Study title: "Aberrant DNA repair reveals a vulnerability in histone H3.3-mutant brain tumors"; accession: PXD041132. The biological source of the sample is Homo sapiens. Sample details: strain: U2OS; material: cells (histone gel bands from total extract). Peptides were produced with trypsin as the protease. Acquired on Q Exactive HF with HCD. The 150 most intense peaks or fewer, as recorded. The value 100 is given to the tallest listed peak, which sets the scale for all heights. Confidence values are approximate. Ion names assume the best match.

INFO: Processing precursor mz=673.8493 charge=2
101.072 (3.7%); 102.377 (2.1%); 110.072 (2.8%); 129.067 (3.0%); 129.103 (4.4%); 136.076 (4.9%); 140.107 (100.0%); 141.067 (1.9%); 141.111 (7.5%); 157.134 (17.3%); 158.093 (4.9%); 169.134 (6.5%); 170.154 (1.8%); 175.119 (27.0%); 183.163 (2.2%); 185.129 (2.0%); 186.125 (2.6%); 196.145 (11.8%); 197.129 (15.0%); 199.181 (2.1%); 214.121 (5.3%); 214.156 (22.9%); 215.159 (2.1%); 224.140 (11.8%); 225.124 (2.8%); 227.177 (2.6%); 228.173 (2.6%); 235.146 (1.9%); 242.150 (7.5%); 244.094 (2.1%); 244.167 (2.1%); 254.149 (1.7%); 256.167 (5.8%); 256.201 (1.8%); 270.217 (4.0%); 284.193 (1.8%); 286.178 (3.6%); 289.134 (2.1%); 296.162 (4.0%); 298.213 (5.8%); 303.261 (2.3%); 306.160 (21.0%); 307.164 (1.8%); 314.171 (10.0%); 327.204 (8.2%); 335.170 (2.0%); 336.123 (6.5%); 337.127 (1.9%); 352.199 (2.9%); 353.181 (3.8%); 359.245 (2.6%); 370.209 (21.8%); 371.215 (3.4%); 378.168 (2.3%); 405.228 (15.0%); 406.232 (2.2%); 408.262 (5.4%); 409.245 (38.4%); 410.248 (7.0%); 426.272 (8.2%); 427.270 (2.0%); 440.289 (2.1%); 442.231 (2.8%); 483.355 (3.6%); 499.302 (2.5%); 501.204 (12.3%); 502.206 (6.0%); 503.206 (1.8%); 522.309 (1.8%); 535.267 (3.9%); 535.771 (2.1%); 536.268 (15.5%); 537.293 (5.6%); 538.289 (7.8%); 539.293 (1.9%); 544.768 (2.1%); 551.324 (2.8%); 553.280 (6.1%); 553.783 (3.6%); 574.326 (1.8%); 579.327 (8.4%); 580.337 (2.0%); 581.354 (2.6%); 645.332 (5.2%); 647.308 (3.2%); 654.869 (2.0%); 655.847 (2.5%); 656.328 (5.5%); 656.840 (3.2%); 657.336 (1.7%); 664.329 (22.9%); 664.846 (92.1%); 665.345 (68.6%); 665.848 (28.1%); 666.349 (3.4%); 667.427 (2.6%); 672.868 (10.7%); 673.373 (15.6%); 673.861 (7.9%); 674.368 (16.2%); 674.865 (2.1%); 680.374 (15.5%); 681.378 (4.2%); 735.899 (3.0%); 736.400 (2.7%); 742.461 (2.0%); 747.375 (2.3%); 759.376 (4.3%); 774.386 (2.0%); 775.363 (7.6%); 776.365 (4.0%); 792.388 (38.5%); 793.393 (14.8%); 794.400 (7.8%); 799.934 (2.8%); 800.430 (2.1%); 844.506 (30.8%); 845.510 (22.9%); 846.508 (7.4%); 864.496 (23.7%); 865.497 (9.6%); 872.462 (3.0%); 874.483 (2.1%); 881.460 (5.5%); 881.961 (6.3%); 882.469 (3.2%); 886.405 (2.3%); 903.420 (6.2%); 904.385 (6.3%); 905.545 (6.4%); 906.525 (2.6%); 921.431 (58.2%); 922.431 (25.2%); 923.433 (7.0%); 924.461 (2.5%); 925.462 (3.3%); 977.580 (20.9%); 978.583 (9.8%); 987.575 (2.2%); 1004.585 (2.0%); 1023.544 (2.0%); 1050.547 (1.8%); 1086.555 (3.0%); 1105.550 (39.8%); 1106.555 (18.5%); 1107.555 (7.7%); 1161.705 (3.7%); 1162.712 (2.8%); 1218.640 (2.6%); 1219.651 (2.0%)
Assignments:
175.119 y1
306.160 y2
405.228 y3
536.268 y4
664.329 y5
792.388 y6
921.431 y7
1105.550 y8
553.280 y8²⁺
1218.640 y9
242.150 b2
426.272 b3
158.093 y1-NH3
289.134 y2-NH3
647.308 y5-NH3
775.363 y6-NH3
903.420 y7-H2O
544.768 y8-NH3²⁺
224.140 b2-H2O
225.124 b2-NH3
408.262 b3-H2O
409.245 b3-NH3
538.289 b4-NH3
924.461 b7-H2O
101.072 a1
214.156 a2
664.846 precursor-H2O²⁺
270.217 internal LK(prop)-CO
286.178 internal K(prop)E-CO
296.162 internal K(prop)E-H2O
298.213 internal LK(prop)
314.171 internal K(prop)E
442.231 internal K(prop)EQ
215.159 a2 13C
307.164 y2 13C
406.232 y3 13C
410.248 b3-NH3 13C
539.293 b4-NH3 13C
553.783 y8²⁺ 13C
665.345 precursor-H2O²⁺ 13C
665.848 precursor-H2O²⁺ 13C2
666.349 precursor-H2O²⁺ 13C3
776.365 y6-NH3 13C
793.393 y6 13C
794.400 y6 13C2
922.431 y7 13C
923.433 y7 13C2
1106.555 y8 13C
1107.555 y8 13C2
1219.651 y9 13C
Call: QLK(prop)EQQMVMR
Confidence in the match: 90%
Also possible: none found
Molecular formula: C56H99N17O17S2
Precursor mass error: -0.4 ppm
Intensity explained: 53%
Cleavages seen: 9 of 9
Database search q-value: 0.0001
Order not shown by the fragments: none